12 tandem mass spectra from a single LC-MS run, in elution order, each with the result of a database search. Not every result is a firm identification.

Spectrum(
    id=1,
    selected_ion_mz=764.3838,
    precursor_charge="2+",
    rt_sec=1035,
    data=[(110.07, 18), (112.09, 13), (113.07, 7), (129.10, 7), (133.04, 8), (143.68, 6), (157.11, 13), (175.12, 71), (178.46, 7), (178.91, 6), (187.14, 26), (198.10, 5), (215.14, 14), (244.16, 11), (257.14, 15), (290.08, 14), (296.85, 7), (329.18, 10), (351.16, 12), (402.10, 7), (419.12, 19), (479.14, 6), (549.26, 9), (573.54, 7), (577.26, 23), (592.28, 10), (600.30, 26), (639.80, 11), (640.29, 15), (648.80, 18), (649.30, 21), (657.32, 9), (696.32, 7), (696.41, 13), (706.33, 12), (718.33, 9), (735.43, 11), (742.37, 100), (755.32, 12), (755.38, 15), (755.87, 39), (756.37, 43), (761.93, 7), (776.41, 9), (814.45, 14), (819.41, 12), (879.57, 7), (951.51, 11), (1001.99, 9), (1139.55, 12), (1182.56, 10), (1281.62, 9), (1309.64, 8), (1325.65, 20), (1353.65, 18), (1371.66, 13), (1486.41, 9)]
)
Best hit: TLNPEHLGQGGVQR plus a sodium ion in place of a proton (+21.982 Da), site not determined
Probability: 40%
Other candidates: nothing close
Ion assignments:
  110.07 H immonium
  112.09 R-NH3 immonium
  157.11 y1-H2O
  175.12 y1
  187.14 a2
  215.14 b2
  329.18 b3
  549.26 a5
  577.26 b5
  600.30 y11++
  648.80 y12-NH3++
  649.30 y12-NH3++ 13C
  657.32 y12++
  755.38 p-H2O++
  755.87 p-NH3++
  756.37 p-NH3++ 13C
  814.45 y8
  951.51 y9
  1182.56 y11-NH3
  1325.65 a13
  1353.65 b13

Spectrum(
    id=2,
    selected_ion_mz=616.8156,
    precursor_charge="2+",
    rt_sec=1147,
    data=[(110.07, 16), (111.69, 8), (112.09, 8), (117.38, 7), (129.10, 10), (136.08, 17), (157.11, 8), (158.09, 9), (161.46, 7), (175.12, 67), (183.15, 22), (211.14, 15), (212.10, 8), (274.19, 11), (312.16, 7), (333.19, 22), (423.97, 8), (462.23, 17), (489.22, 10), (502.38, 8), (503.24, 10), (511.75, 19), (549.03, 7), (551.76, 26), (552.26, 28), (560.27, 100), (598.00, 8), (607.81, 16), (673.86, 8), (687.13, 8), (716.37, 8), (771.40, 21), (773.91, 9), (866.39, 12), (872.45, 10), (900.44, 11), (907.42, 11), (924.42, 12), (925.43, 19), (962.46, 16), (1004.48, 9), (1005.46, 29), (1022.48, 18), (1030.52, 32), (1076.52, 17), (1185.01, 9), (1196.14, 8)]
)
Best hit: LPPNVVEESAR with a sodium ion in place of a proton (+21.982 Da) (unlocalised)
Probability: 90%
Other candidates: nothing close
Ion assignments:
  112.09 R-NH3 immonium
  157.11 y1-H2O
  158.09 y1-NH3
  175.12 y1
  183.15 a2
  211.14 b2
  212.10 internal PN
  333.19 y3
  462.23 y4
  503.24 y9-NH3++
  511.75 y9++
  551.76 y10-NH3++
  552.26 y10-NH3++ 13C
  560.27 y10++
  607.81 p-H2O++
  771.40 b7
  872.45 a8
  900.44 b8
  907.42 y8-H2O
  925.43 y8
  1004.48 y9-H2O
  1005.46 y9-NH3
  1022.48 y9

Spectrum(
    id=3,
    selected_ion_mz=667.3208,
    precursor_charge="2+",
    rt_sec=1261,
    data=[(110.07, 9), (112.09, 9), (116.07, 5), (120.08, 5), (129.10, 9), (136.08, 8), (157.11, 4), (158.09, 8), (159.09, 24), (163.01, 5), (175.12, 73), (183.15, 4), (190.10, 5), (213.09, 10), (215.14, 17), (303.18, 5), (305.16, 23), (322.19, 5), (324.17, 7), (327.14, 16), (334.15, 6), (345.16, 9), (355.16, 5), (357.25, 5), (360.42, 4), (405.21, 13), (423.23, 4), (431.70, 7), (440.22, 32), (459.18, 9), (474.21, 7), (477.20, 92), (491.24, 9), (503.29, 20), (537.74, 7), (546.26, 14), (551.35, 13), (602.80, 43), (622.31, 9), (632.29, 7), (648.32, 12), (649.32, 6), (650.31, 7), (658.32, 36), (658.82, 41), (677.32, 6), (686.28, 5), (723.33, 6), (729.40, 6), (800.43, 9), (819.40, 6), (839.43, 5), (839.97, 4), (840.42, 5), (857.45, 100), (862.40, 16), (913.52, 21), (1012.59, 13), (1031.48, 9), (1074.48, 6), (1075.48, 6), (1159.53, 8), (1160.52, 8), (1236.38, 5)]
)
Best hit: unknown

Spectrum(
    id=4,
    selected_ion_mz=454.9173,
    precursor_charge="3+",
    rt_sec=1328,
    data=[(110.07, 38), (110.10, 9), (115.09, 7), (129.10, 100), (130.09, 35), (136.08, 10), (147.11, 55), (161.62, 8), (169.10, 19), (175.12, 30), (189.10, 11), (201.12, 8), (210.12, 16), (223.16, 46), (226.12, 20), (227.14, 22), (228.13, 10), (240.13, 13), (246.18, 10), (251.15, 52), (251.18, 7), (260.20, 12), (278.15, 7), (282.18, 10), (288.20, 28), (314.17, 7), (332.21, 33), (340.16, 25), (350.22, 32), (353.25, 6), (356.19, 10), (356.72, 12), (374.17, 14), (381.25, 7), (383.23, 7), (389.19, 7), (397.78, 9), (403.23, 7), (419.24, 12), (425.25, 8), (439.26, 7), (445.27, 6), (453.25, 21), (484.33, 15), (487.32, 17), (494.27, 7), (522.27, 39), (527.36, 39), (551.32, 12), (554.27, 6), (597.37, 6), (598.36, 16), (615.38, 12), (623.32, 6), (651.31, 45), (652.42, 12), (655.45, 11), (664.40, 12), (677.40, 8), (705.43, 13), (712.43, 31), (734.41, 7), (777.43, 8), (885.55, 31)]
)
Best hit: HLVD[+57.0215]EPQNLIK
Probability: 75%
Other candidates: nothing close
Ion assignments:
  110.07 H immonium
  129.10 y1-H2O
  130.09 y1-NH3
  147.11 y1
  223.16 a2
  226.12 internal PQ
  228.13 internal NL
  251.15 b2
  260.20 y2
  332.21 b3-H2O
  340.16 internal PQN
  350.22 b3
  356.19 internal QNL
  356.72 y6++
  453.25 internal PQNL
  487.32 y4
  494.27 a4
  522.27 b4
  598.36 y5-NH3
  615.38 y5
  623.32 a5
  651.31 b5
  712.43 y6

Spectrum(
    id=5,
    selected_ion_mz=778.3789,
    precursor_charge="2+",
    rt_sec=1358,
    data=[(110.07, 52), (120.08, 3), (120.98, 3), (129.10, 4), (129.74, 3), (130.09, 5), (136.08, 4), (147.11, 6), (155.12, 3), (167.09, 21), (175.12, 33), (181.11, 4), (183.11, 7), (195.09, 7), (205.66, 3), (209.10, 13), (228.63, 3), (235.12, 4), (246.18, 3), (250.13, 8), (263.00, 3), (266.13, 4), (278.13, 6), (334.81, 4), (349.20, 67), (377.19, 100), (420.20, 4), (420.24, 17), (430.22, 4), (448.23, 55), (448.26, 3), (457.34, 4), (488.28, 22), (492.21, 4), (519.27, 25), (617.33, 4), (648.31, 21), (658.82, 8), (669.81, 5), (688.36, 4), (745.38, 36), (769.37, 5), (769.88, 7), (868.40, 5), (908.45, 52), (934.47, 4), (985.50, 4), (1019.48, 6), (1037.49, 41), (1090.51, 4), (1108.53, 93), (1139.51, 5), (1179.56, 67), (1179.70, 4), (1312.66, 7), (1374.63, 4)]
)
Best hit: [+26.0157]-VGGHAAEYGAEALER
Probability: 90%
Other candidates: nothing close
Ion assignments:
  110.07 H immonium
  136.08 Y immonium
  155.12 a2
  167.09 internal GH-CO
  175.12 y1
  181.11 internal HA-CO
  183.11 b2
  195.09 internal GH
  209.10 internal HA
  266.13 internal GHA
  349.20 a4
  377.19 b4
  420.24 a5
  430.22 b5-H2O
  448.23 b5
  488.28 y4
  519.27 b6
  617.33 y5
  648.31 b7
  658.82 y12++
  688.36 y6
  745.38 y7
  769.37 p-H2O++
  769.88 p-H2O++ 13C
  868.40 b9
  908.45 y8
  1019.48 y9-H2O
  1037.49 y9
  1090.51 y10-H2O
  1108.53 y10
  1139.51 b12
  1179.56 y11

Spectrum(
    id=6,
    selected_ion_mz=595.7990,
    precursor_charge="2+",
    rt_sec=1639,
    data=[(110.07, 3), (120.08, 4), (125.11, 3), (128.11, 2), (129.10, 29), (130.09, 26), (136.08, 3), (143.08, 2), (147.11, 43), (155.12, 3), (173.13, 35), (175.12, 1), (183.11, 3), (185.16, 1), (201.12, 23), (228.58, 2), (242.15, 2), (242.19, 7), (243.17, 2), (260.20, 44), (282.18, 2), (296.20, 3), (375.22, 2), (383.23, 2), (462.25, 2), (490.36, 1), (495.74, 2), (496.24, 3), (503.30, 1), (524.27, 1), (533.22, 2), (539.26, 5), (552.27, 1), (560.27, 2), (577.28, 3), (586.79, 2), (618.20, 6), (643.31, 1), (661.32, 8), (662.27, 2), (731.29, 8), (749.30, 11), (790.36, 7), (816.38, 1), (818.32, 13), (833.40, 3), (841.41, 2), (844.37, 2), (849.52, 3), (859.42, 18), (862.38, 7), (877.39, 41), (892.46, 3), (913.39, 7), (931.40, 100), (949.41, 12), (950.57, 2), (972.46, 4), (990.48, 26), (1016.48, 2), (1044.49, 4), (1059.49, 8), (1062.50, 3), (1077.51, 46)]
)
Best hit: LSISETYDLK with a sodium ion in place of a proton (+21.982 Da); the site is not settled
Probability: 90%
Other candidates: nothing close
Ion assignments:
  129.10 y1-H2O
  130.09 y1-NH3
  136.08 Y immonium
  147.11 y1
  173.13 a2
  183.11 b2-H2O
  201.12 b2
  242.19 y2-H2O
  243.17 y2-NH3
  260.20 y2
  296.20 b3-H2O
  375.22 y3
  383.23 b4-H2O
  495.74 y8++
  524.27 a5
  539.26 y9++
  552.27 b5
  586.79 p-H2O++
  790.36 y6
  816.38 b7
  877.39 y7
  913.39 b8-H2O
  931.40 b8
  972.46 y8-H2O
  990.48 y8
  1044.49 b9
  1059.49 y9-H2O
  1077.51 y9

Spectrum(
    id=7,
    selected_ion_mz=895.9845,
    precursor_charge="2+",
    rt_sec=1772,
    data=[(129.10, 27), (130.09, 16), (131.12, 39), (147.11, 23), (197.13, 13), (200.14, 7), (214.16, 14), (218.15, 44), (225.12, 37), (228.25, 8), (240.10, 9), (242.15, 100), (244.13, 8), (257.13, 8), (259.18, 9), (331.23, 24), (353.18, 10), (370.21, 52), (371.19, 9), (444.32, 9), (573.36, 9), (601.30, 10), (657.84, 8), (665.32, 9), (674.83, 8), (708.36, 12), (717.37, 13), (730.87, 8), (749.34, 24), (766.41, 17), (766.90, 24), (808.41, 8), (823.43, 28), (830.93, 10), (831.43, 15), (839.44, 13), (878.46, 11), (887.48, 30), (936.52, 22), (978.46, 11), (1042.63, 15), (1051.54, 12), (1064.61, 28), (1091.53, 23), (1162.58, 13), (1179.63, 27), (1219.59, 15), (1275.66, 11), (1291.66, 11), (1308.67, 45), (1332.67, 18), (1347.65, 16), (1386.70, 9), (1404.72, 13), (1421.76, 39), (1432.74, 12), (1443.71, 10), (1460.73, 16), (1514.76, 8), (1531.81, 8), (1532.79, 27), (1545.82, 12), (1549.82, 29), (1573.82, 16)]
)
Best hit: LQQLEDKLNNELLAK, carrying a sodium ion in place of a proton (+21.982 Da) at an undetermined site
Probability: 90%
Other candidates: nothing close
Ion assignments:
  129.10 y1-H2O
  130.09 y1-NH3
  147.11 y1
  200.14 y2-H2O
  214.16 a2
  218.15 y2
  225.12 b2-NH3
  242.15 b2
  244.13 internal DK
  257.13 internal QQ
  331.23 y3
  353.18 b3-NH3
  370.21 b3
  371.19 internal QLE
  444.32 y4
  665.32 b11-H2O++
  730.87 b12++
  766.41 y13-H2O++
  766.90 y13-NH3++
  823.43 y7
  830.93 y14-NH3++
  831.43 y14-NH3++ 13C
  839.44 y14++
  887.48 p-NH3++
  936.52 y8
  1064.61 y9
  1179.63 y10
  1291.66 y11-NH3
  1308.67 y11
  1347.65 b11
  1404.72 y12-NH3
  1421.76 y12
  1432.74 a12
  1443.71 b12-NH3
  1460.73 b12
  1531.81 y13-H2O
  1532.79 y13-NH3
  1545.82 a13
  1549.82 y13
  1573.82 b13

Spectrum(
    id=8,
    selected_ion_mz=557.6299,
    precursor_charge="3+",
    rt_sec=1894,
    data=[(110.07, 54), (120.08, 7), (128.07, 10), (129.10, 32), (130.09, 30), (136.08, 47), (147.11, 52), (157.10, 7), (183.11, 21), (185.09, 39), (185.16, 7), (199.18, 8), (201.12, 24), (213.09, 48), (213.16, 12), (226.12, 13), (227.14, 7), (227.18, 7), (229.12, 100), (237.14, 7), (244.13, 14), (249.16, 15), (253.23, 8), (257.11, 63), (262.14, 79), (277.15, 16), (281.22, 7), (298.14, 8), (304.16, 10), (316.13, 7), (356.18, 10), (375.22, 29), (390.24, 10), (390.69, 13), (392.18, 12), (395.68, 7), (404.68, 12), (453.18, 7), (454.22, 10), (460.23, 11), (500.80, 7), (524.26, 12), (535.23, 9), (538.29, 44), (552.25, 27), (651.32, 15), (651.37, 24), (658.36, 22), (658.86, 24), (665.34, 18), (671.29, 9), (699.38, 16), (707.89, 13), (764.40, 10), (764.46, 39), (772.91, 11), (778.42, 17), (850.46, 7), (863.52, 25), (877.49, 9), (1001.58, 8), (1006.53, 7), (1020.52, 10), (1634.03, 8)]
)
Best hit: [+26.0157]-TEVSNNHVLIYLDK
Probability: 85%
Other candidates: nothing close
Ion assignments:
  110.07 H immonium
  128.07 b1
  129.10 y1-H2O
  130.09 y1-NH3
  136.08 Y immonium
  147.11 y1
  185.16 internal VL-CO
  199.18 internal LI-CO
  213.16 internal VL
  227.18 internal LI
  229.12 a2
  237.14 internal HV
  244.13 y2-H2O
  249.16 internal IY-CO
  257.11 b2
  262.14 y2
  277.15 internal IY
  316.13 internal SNN
  356.18 b3
  375.22 y3
  390.24 internal LIY
  392.18 internal YLD
  395.68 b7-H2O++
  404.68 b7++
  453.18 internal SNNH
  454.22 b8++
  500.80 y8++
  538.29 y4
  651.37 y5
  658.36 y11++
  658.86 y11++ 13C
  671.29 b6
  699.38 y12-NH3++
  707.89 y12++
  764.46 y6
  863.52 y7
  1020.52 b9

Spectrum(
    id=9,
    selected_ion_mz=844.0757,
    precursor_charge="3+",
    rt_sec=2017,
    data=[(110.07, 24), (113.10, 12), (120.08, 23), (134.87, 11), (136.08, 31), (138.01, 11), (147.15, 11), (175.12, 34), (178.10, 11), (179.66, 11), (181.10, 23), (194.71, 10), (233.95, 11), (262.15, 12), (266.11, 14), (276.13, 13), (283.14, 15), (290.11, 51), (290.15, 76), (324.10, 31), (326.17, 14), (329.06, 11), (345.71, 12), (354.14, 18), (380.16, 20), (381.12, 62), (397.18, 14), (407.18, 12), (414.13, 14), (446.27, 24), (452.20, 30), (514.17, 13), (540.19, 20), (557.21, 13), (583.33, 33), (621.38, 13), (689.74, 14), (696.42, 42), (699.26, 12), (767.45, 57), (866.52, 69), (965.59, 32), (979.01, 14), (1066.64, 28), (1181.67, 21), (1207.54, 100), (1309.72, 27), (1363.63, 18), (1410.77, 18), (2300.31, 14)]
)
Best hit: [+26.0157]-QQNC[+57.0215]QGGFSSTQDTVVALHALSR
Probability: 85%
Other candidates: nothing close
Ion assignments:
  110.07 H immonium
  120.08 F immonium
  175.12 y1
  262.15 y2
  266.11 b2-NH3
  283.14 b2
  380.16 b3-NH3
  397.18 b3
  446.27 y4
  540.19 b4-NH3
  557.21 b4
  583.33 y5
  696.42 y6
  767.45 y7
  866.52 y8
  965.59 y9
  1066.64 y10
  1181.67 y11
  1309.72 y12
  1410.77 y13

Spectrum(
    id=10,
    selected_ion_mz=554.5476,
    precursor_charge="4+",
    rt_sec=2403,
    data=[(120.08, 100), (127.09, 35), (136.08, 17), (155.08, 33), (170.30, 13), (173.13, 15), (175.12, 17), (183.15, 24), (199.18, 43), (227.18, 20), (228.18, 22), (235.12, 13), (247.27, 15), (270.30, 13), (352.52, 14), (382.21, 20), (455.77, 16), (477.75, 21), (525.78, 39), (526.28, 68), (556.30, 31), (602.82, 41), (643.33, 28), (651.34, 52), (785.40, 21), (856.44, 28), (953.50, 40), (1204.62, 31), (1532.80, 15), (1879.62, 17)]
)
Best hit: LLN[+0.9840]GTPLFGPPGPPAAASPFHR
Probability: 90%
Other candidates: nothing close
Ion assignments:
  120.08 F immonium
  127.09 internal GP-CO
  155.08 internal GP
  175.12 y1
  199.18 a2
  227.18 b2
  525.78 y10++
  526.28 y21++++
  556.30 y4
  602.82 y12++
  643.33 y5
  651.34 y13++
  785.40 y7
  856.44 y8
  953.50 y9
  1204.62 y12

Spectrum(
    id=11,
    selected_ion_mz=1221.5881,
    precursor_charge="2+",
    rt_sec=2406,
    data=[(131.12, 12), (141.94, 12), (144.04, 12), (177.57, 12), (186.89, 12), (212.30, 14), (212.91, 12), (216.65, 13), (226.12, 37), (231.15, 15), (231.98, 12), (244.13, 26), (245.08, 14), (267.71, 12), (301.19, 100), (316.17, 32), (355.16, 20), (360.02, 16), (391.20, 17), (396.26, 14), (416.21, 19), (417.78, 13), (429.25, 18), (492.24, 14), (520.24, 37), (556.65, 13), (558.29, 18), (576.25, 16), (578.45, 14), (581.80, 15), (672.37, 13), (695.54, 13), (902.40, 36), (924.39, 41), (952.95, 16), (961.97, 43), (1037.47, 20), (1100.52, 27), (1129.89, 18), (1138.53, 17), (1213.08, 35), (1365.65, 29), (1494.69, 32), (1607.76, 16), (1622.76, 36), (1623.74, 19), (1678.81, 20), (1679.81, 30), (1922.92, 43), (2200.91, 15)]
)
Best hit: unknown

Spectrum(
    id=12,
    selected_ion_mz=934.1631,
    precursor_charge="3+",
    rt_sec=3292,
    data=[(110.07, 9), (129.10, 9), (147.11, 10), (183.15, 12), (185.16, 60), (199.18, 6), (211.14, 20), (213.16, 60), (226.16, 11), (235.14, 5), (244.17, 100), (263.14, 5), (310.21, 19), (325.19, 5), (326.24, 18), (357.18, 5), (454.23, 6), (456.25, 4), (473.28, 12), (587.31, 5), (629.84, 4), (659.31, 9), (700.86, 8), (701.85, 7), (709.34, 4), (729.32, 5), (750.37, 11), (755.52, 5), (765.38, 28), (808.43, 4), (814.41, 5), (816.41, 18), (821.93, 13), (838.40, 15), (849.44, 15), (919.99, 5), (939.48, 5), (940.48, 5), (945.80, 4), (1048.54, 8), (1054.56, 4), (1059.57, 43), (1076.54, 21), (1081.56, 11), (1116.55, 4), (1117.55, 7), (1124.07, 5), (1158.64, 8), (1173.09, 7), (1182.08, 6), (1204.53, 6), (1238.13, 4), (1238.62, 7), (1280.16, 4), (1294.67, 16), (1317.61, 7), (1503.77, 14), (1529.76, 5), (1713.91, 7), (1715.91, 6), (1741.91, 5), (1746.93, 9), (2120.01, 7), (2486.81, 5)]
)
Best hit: IVLLDESFHPLNELVPLVYVEDPK plus a sodium ion in place of a proton (+21.982 Da), site not determined
Probability: 90%
Other candidates: nothing close
Ion assignments:
  110.07 H immonium
  129.10 y1-H2O
  147.11 y1
  183.15 internal PL-CO
  185.16 a2
  211.14 internal PL
  213.16 b2
  226.16 y2-H2O
  235.14 internal VY-CO
  244.17 y2
  263.14 internal VY
  310.21 internal LVP
  325.19 internal PLN
  326.24 b3
  357.18 internal LNE
  454.23 internal PLNE
  456.25 internal NELV
  473.28 internal PLVY
  587.31 y5
  700.86 b12++
  750.37 y6
  765.38 b13++
  821.93 b14++
  849.44 y7
  919.99 b16++
  939.48 b8
  940.48 b8 13C
  1048.54 a9
  1059.57 y9
  1076.54 b9
  1124.07 y19++
  1158.64 y10
  1238.13 y21++
  1294.67 y22++
  1529.76 b13
  1713.91 a15
  1741.91 b15

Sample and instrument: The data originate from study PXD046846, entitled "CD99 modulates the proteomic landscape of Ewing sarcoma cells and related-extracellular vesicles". The sample comes from Homo sapiens. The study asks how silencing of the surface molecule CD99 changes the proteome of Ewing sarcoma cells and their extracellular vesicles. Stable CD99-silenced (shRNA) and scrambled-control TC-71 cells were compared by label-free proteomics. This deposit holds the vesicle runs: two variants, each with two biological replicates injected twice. Conditions of this sample: strain: TC-71; material: extracellular vesicles from cell culture medium; health: Ewing sarcoma; medium: IMDM with 10% vesicle-depleted fetal bovine serum; time: 24 h conditioning; extract: RIPA lysate, tryptic digest. Enzyme used for proteolysis: trypsin. The data come from Q Exactive.